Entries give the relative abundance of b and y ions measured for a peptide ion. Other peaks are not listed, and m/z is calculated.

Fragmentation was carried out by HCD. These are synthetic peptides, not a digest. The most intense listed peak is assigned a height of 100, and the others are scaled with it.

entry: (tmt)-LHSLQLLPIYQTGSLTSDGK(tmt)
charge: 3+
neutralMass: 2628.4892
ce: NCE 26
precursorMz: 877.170
x: [376.28, 404.75, 433.30, 461.29, 517.83, 548.32, 566.36, 622.90, 635.36, 704.43, 736.40, 768.46, 798.43, 818.98, 849.49, 854.97, 891.01, 921.57, 936.52, 993.54, 1034.66, 1094.59, 1222.65, 1244.79, 1595.85]
height: [22, 33, 22, 67, 33, 11, 22, 22, 33, 11, 67, 22, 44, 11, 22, 11, 11, 22, 11, 33, 100, 33, 11, 11, 11]
ann: ["y1", "b5^2", "y2", "b6^2", "b7^2", "y3", "b8^2", "b9^2", "y4", "b10^2", "y5", "b11^2", "y13^2", "b12^2", "y6", "y14^2", "b14^2", "b6", "y7", "y8", "b7", "y9", "y10", "b9", "y13"]

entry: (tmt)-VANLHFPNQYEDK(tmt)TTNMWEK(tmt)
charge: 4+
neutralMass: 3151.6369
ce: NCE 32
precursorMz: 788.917
x: [376.28, 382.73, 400.28, 456.27, 504.80, 505.32, 514.32, 561.82, 625.85, 627.40, 672.36, 691.40, 706.05, 707.38, 748.05, 764.46, 777.74, 797.07, 805.93, 821.42, 822.44, 829.41, 870.46, 911.53, 951.99, 1016.02, 1037.53, 1073.04, 1121.56, 1138.58, 1195.10]
height: [15, 100, 2, 40, 3, 13, 14, 6, 6, 59, 3, 13, 2, 3, 27, 37, 5, 18, 7, 5, 7, 4, 13, 21, 14, 6, 3, 7, 80, 3, 8]
ann: ["y1", "b5^2", "b2", "b6^2", "b7^2", "y2", "b3", "b8^2", "b9^2", "b4", "b13^3", "y3", "b14^3", "b10^2", "y14^3", "b5", "b16^3", "y15^3", "y9^2", "b17^3", "y4", "b12^2", "y10^2", "b6", "y11^2", "y12^2", "y6", "y13^2", "y14^2", "y7", "y15^2"]

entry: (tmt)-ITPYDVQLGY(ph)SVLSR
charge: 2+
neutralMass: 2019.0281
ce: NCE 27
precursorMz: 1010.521
x: [175.12, 262.15, 343.25, 375.24, 444.30, 474.30, 561.34, 704.42, 788.87, 804.37, 819.45, 839.40, 861.39, 918.51, 974.47, 1046.57, 1102.53, 1159.66, 1201.60, 1316.62, 1459.71, 1479.69, 1576.74, 1645.81, 1677.79, 1758.89]
height: [22, 16, 72, 13, 100, 3, 5, 6, 6, 3, 92, 12, 17, 14, 15, 14, 4, 15, 62, 8, 3, 6, 47, 4, 23, 7]
ann: ["y1", "y2", "b1", "y3", "b2", "y4", "y5", "b4", "y13^2", "y6", "b5", "y14^2", "y7", "b6", "y8", "b7", "y9", "b8", "y10", "y11", "b10", "y12", "y13", "b12", "y14", "b13"]

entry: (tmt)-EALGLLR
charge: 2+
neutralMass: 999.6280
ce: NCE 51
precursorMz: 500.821
x: [175.12, 288.20, 359.21, 401.29, 430.25, 458.31, 543.33, 571.39, 600.36, 642.43, 713.44]
height: [100, 9, 71, 1, 94, 6, 56, 4, 96, 12, 4]
ann: ["y1", "y2", "b1", "y3", "b2", "y4", "b3", "y5", "b4", "y6", "b5"]

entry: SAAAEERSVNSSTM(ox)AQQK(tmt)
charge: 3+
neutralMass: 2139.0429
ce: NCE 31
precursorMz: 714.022
x: [159.08, 230.11, 301.15, 376.28, 425.74, 504.33, 508.24, 632.39, 703.43, 713.36, 715.34, 719.32, 802.37, 850.47, 901.44, 920.46, 951.51, 955.98, 991.49, 1015.48, 1102.51, 1189.54, 1290.59]
height: [8, 9, 3, 35, 5, 49, 5, 29, 25, 100, 4, 4, 5, 7, 13, 6, 4, 5, 6, 13, 11, 15, 9]
ann: ["b2", "b3", "b4", "y1", "y5^2", "y2", "b10^2", "y3", "y4", "y11^2", "b7", "b14^2", "b8", "y5", "b9", "y14^2", "y6", "y15^2", "y16^2", "b10", "b11", "b12", "b13"]

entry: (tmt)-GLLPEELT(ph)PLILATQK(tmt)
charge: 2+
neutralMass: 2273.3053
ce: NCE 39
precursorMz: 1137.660
x: [287.19, 376.28, 400.28, 504.33, 513.36, 605.38, 676.42, 739.46, 789.50, 868.50, 902.59, 981.58, 1112.72]
height: [22, 34, 95, 16, 100, 25, 30, 14, 26, 24, 11, 14, 42]
ann: ["b1", "y1", "b2", "y2", "b3", "y3", "y4", "b5", "y5", "b6", "y6", "b7", "y8"]

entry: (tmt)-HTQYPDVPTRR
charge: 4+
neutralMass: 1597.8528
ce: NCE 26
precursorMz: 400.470
x: [175.12, 184.12, 234.64, 265.16, 280.83, 298.67, 314.70, 335.18, 367.23, 372.21, 380.20, 411.55, 420.74, 432.27, 468.28, 486.24, 502.27, 529.32, 566.30, 596.34, 616.82, 628.39, 759.40]
height: [6, 4, 3, 10, 9, 24, 100, 1, 17, 6, 10, 1, 70, 1, 8, 11, 38, 5, 7, 18, 2, 1, 7]
ann: ["y1", "b1^2", "b2^2", "y4^2", "y7^3", "b3^2", "y5^2", "y8^3", "b1", "y6^2", "b4^2", "y10^3", "y7^2", "y3", "b2", "b6^2", "y8^2", "y4", "y9^2", "b3", "y10^2", "y5", "b4"]

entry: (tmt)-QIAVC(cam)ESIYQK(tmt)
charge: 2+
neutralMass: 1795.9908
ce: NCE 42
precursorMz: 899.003
x: [358.23, 376.28, 471.31, 504.33, 542.35, 641.42, 667.40, 780.48, 801.45, 867.51, 930.49, 996.56, 1017.52, 1130.61, 1156.59, 1255.66, 1326.69]
height: [100, 30, 43, 18, 51, 21, 20, 4, 7, 5, 9, 2, 9, 2, 2, 2, 1]
ann: ["b1", "y1", "b2", "y2", "b3", "b4", "y3", "y4", "b5", "y5", "b6", "y6", "b7", "b8", "y7", "y8", "y9"]

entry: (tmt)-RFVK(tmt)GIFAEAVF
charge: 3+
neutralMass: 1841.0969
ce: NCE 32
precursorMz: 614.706
x: [166.09, 265.15, 580.39, 653.92, 689.44, 753.96, 789.48, 839.02]
height: [35, 14, 5, 6, 6, 54, 100, 22]
ann: ["y1", "y2", "b6^2", "b7^2", "b8^2", "b9^2", "b10^2", "b11^2"]

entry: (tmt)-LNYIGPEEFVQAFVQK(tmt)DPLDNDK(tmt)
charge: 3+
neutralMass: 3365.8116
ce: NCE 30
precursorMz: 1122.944
x: [343.25, 376.28, 457.30, 605.35, 620.36, 733.44, 790.47, 930.51, 1045.54, 1145.60, 1161.65, 1219.16, 1289.18, 1317.69, 1381.74, 1496.28]
height: [20, 50, 10, 40, 30, 50, 20, 100, 20, 10, 20, 100, 10, 30, 20, 20]
ann: ["b1", "y1", "b2", "y3", "b3", "b4", "b5", "y6", "y7", "b8", "b16^2", "b17^2", "y18^2", "y19^2", "b20^2", "b22^2"]

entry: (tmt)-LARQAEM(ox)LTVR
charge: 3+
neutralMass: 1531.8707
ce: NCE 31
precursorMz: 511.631
x: [175.12, 274.19, 285.70, 343.25, 349.73, 375.24, 414.29, 449.77, 488.32, 523.29, 579.83, 630.35, 635.35, 679.89, 764.40]
height: [100, 14, 43, 7, 7, 14, 7, 29, 21, 14, 14, 36, 14, 21, 7]
ann: ["y1", "y2", "b3^2", "b1", "b4^2", "y3", "b2", "b6^2", "y4", "b7^2", "b8^2", "b9^2", "y5", "b10^2", "y6"]